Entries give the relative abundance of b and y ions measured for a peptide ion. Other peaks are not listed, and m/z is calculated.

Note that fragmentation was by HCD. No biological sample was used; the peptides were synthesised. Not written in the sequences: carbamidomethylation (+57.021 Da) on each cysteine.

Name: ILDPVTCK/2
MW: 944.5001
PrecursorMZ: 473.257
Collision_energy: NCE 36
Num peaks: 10
147.113 11 y1
227.175 19 b2
302.660 14 y5++
307.143 56 y2
342.202 7 b3
408.191 90 y3
507.260 15 y4
604.312 100 y5
719.339 20 y6
832.423 8 y7

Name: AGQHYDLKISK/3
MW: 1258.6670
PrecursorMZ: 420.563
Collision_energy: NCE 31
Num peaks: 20
129.066 22 b2
147.113 32 y1
234.145 75 y2
238.166 8 y4++
257.124 4 b3
294.708 100 y5++
347.229 83 y3
394.183 16 b4
433.753 12 y7++
475.324 56 y4
502.282 75 y8++
513.772 4 b9++
588.408 15 y5
594.822 55 y10++
672.274 88 b6
703.435 18 y6
785.358 18 b7
866.498 29 y7
913.453 6 b8
1003.557 9 y8

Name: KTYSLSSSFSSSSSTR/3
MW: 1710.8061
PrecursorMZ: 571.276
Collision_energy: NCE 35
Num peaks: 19
175.119 61 y1
276.167 13 y2
340.684 7 b6++
363.199 13 y3
393.213 5 b3
450.231 37 y4
480.245 13 b4
537.263 64 y5
588.283 13 b11++
593.329 18 b5
624.295 75 y6
675.315 21 b13++
680.361 9 b6
711.327 100 y7
767.393 5 b7
854.425 21 b8
858.395 14 y8
945.427 8 y9
1001.494 5 b9

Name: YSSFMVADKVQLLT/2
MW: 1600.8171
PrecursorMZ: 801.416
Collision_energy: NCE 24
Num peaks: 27
120.066 9 y1
233.150 60 y2
251.103 19 b2
338.135 7 b3
346.234 11 y3
474.292 12 y4
485.203 14 b4
564.773 7 b10++
616.244 28 b5
628.803 81 b11++
685.345 100 b12++
701.456 7 y6
715.312 49 b6
719.884 9 y13++
741.887 51 b13++
786.349 14 b7
816.483 28 y7
887.520 72 y8
901.376 14 b8
986.588 58 y9
1029.471 11 b9
1117.629 33 y10
1128.539 28 b10
1256.598 56 b11
1264.697 9 y11
1351.729 14 y12
1369.682 70 b12

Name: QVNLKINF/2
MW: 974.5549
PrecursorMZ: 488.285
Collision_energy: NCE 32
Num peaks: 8
166.086 82 y1
228.134 100 b2
280.129 64 y2
405.745 26 b7++
521.308 72 y4
583.356 31 b5
634.392 31 y5
748.435 46 y6

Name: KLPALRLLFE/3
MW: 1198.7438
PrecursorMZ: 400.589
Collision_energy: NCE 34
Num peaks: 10
148.060 100 y1
242.186 20 b2
295.129 19 y2
340.234 12 b6++
396.776 16 b7++
410.276 3 b4
453.318 13 b8++
677.398 1 y5
792.545 3 b7
905.629 4 b8

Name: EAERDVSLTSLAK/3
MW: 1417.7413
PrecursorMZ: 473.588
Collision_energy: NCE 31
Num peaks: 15
147.113 25 y1
201.087 1 b2
218.150 30 y2
260.160 4 y5++
331.234 14 y3
418.266 37 y4
519.314 100 y5
545.317 2 y10++
609.838 15 y11++
632.398 35 y6
645.357 15 y12++
700.326 6 b6
719.430 50 y7
787.358 16 b7
900.442 3 b8

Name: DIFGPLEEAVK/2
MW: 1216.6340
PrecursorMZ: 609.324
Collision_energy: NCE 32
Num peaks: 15
147.113 9 y1
229.118 56 b2
246.181 3 y2
317.218 7 y3
376.187 6 b3
393.224 90 y7++
421.735 11 y8++
433.208 5 b4
446.261 13 y4
495.269 16 y9++
575.304 19 y5
688.388 11 y6
785.440 58 y7
842.462 100 y8
989.530 75 y9

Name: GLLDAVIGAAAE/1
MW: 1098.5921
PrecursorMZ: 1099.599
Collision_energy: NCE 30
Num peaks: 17
148.060 3 y1
171.113 12 b2
219.098 6 y2
284.197 19 b3
290.135 6 y3
361.172 3 y4
399.224 50 b4
418.193 6 y5
470.261 63 b5
531.277 32 y6
569.329 100 b6
630.346 3 y7
682.413 19 b7
739.435 12 b8
810.472 24 b9
881.509 12 b10
952.546 4 b11

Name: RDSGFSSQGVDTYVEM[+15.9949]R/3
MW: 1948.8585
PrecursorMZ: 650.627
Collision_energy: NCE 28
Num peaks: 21
175.119 11 y1
322.154 5 y2
357.168 6 y5++
369.164 3 b7++
416.189 6 b4
433.194 6 b8++
451.197 43 y3
461.704 51 b9++
550.265 70 y4
563.257 29 b5
619.276 25 b12++
713.329 44 y5
737.321 25 b7
814.376 29 y6
865.380 69 b8
922.401 85 b9
929.403 100 y7
1021.470 33 b10
1028.472 11 y8
1085.493 25 y9
1136.497 6 b11